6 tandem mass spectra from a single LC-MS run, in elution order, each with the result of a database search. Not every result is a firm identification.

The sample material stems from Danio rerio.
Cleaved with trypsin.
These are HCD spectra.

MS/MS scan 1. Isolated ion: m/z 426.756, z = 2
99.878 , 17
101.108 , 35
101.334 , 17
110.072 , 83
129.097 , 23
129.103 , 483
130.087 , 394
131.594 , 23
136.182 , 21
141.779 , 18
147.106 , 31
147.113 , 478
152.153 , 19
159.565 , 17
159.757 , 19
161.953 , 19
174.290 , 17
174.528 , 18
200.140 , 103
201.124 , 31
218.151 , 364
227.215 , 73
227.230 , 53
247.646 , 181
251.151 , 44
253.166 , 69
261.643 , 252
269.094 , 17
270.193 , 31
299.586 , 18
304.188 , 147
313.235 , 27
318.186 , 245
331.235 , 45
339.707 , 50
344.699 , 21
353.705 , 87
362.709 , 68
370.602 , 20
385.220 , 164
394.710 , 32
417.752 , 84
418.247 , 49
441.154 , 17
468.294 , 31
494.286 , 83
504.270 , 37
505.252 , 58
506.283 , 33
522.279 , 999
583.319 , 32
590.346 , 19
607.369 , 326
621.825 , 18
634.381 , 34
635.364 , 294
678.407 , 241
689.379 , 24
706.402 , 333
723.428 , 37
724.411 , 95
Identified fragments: 147.113 = y1; 218.151 = y2; 331.235 = y3; 468.294 = y4; 583.319 = y5; 270.193 = b2; 385.220 = b3; 522.279 = b4; 261.643 = b4(2+); 635.364 = b5; 318.186 = b5(2+); 706.402 = b6; 353.705 = b6(2+); 129.103 = y1-H2O; 130.087 = y1-NH3; 200.140 = y2-H2O; 201.124 = y2-NH3; 253.166 = b2-NH3; 504.270 = b4-H2O; 505.252 = b4-NH3; 689.379 = b6-NH3; 344.699 = b6-H2O(2+); 494.286 = a4; 607.369 = a5; 678.407 = a6; 417.752 = p-H2O(2+); 418.247 = p-NH3(2+); 251.151 = int(HL); 101.108 = immonium K; 110.072 = immonium H
Plausible peptides:
#1 LRDHLAK, probability 99%
Mods: none
Bond coverage: 5 of 6
Organism: Danio rerio
Order taken from the database: L1-R2

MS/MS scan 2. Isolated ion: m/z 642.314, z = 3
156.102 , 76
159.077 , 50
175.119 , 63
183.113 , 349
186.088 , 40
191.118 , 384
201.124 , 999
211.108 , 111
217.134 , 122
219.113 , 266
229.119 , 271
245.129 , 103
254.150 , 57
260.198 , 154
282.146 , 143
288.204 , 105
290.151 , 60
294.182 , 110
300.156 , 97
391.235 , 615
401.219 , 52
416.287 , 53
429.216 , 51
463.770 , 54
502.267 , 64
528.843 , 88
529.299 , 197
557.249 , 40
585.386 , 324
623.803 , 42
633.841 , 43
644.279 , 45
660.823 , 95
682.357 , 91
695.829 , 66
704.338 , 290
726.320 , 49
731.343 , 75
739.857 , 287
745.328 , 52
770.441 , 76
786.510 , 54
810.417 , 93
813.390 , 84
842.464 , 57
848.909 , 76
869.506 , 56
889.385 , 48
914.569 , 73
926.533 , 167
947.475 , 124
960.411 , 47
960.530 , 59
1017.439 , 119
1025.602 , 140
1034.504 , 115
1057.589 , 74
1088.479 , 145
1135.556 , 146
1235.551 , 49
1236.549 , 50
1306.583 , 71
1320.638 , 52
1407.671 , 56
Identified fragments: 294.182 = y2; 391.235 = y3; 682.357 = y5; 810.417 = y6; 947.475 = y7; 1034.504 = y8; 1135.556 = y9; 1320.638 = y11; 660.823 = y11(2+); 1407.671 = y12; 704.338 = y12(2+); 739.857 = y13(2+); 813.390 = y14(2+); 848.909 = y15(2+); 229.119 = b2; 300.156 = b3; 502.267 = y4-NH3; 623.803 = y10-NH3(2+); 695.829 = y12-NH3(2+); 731.343 = y13-NH3(2+); 211.108 = b2-H2O; 282.146 = b3-H2O; 429.216 = b4-H2O; 201.124 = a2; 159.077 = int(AS); 186.088 = int(GQ); 191.118 = int(AF-CO); 217.134 = int(PF-CO); 219.113 = int(AF); 245.129 = int(PF); 290.151 = int(AFA); 557.249 = int(HQYQ)
Plausible peptides:
#1 EVAFASGQTSHQYQPFK, probability 99%
Mods: none
Bond coverage: 12 of 16
Organism: Danio rerio
Order taken from the database: E1-V2, G7-Q8, Y13-Q14, F16-K17

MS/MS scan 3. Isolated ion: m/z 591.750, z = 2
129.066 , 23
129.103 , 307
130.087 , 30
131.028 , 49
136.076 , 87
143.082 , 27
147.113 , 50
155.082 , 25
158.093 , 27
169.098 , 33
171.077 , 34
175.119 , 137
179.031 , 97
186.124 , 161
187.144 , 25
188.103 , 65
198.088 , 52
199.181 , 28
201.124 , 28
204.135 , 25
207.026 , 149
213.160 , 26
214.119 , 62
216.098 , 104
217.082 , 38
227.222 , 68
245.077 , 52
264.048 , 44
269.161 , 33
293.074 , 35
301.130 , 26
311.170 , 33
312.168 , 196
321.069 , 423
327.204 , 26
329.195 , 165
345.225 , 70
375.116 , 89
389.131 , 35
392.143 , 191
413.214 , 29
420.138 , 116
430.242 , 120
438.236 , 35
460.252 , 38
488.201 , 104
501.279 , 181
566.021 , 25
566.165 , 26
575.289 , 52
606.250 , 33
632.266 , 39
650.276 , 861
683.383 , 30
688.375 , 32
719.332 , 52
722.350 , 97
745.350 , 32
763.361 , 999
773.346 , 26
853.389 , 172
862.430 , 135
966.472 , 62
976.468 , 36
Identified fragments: 175.119 = y1; 329.195 = y3; 430.242 = y4; 501.279 = y5; 650.276 = y6; 763.361 = y7; 862.430 = y8; 976.468 = y9; 207.026 = b2; 321.069 = b3; 420.138 = b4; 158.093 = y1-NH3; 312.168 = y3-NH3; 413.214 = y4-NH3; 632.266 = y6-H2O; 745.350 = y7-H2O; 179.031 = a2; 293.074 = a3; 392.143 = a4; 155.082 = int(PG); 186.124 = int(NV-CO); 213.160 = int(VL); 214.119 = int(NV); 264.048 = int(C[+45.9877]N); 327.204 = int(NVL)
Plausible peptides:
#1 GC[+45.9877]NVLC[+45.9877]ATPGR, probability 90%
Organism: Danio rerio

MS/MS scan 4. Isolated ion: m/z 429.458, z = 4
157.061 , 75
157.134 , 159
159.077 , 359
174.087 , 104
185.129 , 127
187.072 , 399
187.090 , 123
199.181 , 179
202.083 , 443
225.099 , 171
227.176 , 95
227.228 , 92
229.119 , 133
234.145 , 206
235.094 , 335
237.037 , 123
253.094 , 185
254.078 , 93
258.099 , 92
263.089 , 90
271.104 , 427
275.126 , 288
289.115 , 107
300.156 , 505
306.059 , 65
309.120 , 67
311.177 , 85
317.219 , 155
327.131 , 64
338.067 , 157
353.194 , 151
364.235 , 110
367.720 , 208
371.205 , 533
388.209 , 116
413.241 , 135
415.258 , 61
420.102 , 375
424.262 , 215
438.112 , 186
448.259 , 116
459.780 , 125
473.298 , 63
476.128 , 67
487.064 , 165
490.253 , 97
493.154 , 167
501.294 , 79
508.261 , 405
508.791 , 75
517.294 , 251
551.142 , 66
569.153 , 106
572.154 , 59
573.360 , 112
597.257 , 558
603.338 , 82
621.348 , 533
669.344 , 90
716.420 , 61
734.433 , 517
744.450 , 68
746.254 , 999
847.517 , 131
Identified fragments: 234.145 = y2; 371.205 = y3; 508.261 = y4; 621.348 = y5; 311.177 = y5(2+); 734.433 = y6; 367.720 = y6(2+); 847.517 = y7; 424.262 = y7(2+); 459.780 = y8(2+); 517.294 = y9(2+); 202.083 = b2; 289.115 = b3; 438.112 = b4; 569.153 = b5; 353.194 = y3-H2O; 490.253 = y4-H2O; 603.338 = y5-H2O; 716.420 = y6-H2O; 415.258 = y7-H2O(2+); 271.104 = b3-H2O; 420.102 = b4-H2O; 551.142 = b5-H2O; 174.087 = a2; 157.134 = int(AL-CO); 159.077 = int(DA-CO); 185.129 = int(AL); 187.072 = int(DA); 199.181 = int(LL-CO); 225.099 = int(HS); 227.176 = int(LL); 229.119 = int(ID); 237.037 = int(SC[+45.9877]); 275.126 = int(HH); 300.156 = int(IDA); 364.235 = int(LLH); 388.209 = int(LHH); 413.241 = int(IDAL); 501.294 = int(LLHH)
Plausible peptides:
#1 NSSC[+45.9877]MIDALLLHHSK, probability 45%
#2 NSSC[+45.9877]MIDALILHHSK, probability 45%
I/L variants: identical fragment masses.

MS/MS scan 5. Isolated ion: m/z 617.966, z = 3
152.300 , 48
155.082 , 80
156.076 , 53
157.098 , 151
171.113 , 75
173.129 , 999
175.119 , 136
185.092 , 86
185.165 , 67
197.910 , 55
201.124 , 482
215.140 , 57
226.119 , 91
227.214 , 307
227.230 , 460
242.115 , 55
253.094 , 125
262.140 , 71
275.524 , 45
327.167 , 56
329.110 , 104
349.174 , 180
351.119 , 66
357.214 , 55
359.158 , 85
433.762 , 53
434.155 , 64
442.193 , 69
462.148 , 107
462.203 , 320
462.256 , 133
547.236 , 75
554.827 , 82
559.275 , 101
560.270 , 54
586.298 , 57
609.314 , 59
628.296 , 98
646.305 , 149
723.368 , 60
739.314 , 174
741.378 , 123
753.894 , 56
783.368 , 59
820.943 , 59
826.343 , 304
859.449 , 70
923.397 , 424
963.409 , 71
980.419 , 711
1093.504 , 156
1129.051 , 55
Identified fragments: 262.140 = y2; 349.174 = y3; 462.256 = y4; 739.314 = y6; 826.343 = y7; 923.397 = y8; 462.203 = y8(2+); 980.419 = y9; 1093.504 = y10; 201.124 = b2; 357.214 = b4; 559.275 = b6; 646.305 = b7; 628.296 = b7-H2O; 741.378 = b8-H2O; 173.129 = a2; 155.082 = int(GP); 157.098 = int(VG); 171.113 = int(IG); 185.092 = int(PS); 242.115 = int(GPS); 359.158 = int(VGSD); 462.148 = int(PSC[+45.9877]Q)
Plausible peptides:
#1 SLVGSDSIIGPSC[+45.9877]QISDK, probability 90%
Organism: Danio rerio

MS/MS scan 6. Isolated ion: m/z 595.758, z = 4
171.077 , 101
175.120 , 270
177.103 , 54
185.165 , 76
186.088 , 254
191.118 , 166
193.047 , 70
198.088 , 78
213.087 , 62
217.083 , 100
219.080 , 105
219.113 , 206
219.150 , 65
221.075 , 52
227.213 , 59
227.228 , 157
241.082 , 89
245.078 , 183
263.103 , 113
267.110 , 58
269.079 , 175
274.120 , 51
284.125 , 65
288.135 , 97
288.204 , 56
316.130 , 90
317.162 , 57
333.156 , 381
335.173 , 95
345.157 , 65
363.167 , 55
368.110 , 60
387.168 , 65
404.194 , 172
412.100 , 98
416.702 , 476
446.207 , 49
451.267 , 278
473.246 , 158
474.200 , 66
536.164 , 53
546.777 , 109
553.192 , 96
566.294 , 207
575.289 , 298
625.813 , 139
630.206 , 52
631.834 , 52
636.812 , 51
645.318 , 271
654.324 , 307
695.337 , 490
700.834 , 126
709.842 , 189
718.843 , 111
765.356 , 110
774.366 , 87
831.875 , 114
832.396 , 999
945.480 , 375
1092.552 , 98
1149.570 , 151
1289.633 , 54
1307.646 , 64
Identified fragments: 175.120 = y1; 288.204 = y2; 451.267 = y3; 566.294 = y4; 695.337 = y5; 832.396 = y6; 416.702 = y6(2+); 945.480 = y7; 473.246 = y7(2+); 1092.552 = y8; 546.777 = y8(2+); 1149.570 = y9; 575.289 = y9(2+); 625.813 = y10(2+); 1307.646 = y11; 654.324 = y11(2+); 718.843 = y12(2+); 186.088 = b2; 333.156 = b3; 404.194 = b4; 553.192 = b5; 1289.633 = y11-H2O; 645.318 = y11-H2O(2+); 709.842 = y12-H2O(2+); 774.366 = y13-H2O(2+); 831.875 = y14-H2O(2+); 316.130 = b3-NH3; 387.168 = b4-NH3; 536.164 = b5-NH3; 191.118 = int(AF-CO); 217.083 = int(DE-CO); 219.113 = int(AF); 245.078 = int(DE); 263.103 = int(FD); 267.110 = int(HE); 363.167 = int(GTGF); 368.110 = int(FAC[+45.9877]); 412.100 = int(C[+45.9877]FD)
Plausible peptides:
#1 NAFAC[+45.9877]FDEEGTGFIHEDYLR, probability 90%
Organism: Danio rerio